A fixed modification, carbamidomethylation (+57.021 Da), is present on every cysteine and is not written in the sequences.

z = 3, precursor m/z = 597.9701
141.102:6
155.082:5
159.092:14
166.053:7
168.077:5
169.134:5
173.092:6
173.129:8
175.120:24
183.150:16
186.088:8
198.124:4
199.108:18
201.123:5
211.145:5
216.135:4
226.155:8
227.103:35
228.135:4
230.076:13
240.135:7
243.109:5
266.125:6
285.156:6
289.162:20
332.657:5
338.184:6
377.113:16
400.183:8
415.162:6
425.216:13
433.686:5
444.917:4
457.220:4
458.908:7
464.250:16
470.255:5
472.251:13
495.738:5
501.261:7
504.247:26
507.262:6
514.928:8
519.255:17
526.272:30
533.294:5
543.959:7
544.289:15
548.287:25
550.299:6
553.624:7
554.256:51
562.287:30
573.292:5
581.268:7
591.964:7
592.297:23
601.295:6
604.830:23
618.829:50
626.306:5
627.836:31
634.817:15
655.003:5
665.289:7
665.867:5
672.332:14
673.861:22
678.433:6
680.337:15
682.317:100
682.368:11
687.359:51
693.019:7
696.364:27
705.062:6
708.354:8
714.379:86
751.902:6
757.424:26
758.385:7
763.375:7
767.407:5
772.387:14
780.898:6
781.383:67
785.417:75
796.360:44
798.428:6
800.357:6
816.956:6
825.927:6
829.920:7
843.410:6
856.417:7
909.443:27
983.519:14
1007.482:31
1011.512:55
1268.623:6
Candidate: LSRDLEAPEVQESYR
Conf.: almost certain
Modifications: none
Molecular formula: C76H122N22O28
Intensity explained: 47%
Protein match: Large proline-rich protein BAG6 (Bag6, Q9Z1R2)
Residues the ladder does not order: L1-S2, R3-D4, L5-E6, P8-E9
Fragment annotation:
y5 682.317
b6 714.379
b7 785.417
y6 781.383
b9 1011.512
y4 554.256
internal-PE 227.103
y8 1007.482
b6-H2O 696.364
a7 757.424
y8++ 504.247
y1 175.120
parent-NH3+++ 592.297
internal-PE-CO 199.108
a9 983.519
b4 472.251
y3 425.216
a2 173.129
y6-H2O 763.375
parent-H2O+++ 591.964
y5-NH3 665.289
y2 338.184
b2 201.123
b7-H2O 767.407
y8-NH3++ 495.738
y5-H2O++ 332.657
internal-VQ 228.135

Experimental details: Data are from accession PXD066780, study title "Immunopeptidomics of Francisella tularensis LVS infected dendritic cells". No digest: the peptides were measured without adding a protease. Acquisition was done on Q Exactive.